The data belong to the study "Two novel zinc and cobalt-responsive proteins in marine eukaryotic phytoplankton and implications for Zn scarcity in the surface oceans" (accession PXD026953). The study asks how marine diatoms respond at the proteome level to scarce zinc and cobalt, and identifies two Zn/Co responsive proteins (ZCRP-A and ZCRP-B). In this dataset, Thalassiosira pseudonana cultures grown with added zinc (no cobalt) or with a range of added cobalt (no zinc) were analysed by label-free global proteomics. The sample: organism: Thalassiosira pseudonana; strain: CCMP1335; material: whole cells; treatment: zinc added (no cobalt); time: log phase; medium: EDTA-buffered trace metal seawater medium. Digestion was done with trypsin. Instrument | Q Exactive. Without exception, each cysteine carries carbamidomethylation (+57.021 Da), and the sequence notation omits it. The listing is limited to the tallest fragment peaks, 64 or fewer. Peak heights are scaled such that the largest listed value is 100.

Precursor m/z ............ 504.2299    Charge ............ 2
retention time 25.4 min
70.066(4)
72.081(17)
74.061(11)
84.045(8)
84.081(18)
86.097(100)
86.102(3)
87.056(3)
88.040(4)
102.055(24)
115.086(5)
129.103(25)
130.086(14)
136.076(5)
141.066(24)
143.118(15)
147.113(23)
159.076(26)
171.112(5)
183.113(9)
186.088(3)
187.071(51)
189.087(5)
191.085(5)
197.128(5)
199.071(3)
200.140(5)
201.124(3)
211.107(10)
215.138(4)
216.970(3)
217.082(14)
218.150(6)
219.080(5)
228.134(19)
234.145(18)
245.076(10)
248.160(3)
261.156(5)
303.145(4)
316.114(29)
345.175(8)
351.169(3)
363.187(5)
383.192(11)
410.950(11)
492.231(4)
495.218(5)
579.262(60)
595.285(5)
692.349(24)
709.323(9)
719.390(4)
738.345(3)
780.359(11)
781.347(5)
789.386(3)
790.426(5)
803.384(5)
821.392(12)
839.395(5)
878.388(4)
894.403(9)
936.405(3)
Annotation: 86.097 (Imm-L/I), 579.262 (y5), 187.071 (b2), 316.114 (b3), 159.076 (a2), 129.103 (y1-H2O), 692.349 (y6), 102.055 (Imm-E), 147.113 (y1), 234.145 (y2), 84.081 (Imm-K-NH3), 130.086 (y1-NH3), 217.082 (internal SE), 821.392 (y7), 245.076 (internal DE), 183.113 (internal IS-H2O), 84.045 (Imm-E-H2O), 345.175 (y3-H2O), 803.384 (y7-H2O), 189.087 (internal SE-CO), 363.187 (y3), 88.040 (Imm-D), 492.231 (y4), 201.124 (internal IS), 199.071 (internal SE-H2O)
First choice: ADEISEESK
How sure: secure, 99%
Mods: none | Chemical formula: C40H66N10O20 | Matched intensity: 66% | Bond coverage: 7 of 8 | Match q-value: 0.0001 | Measured neutral mass: 1006.445 Da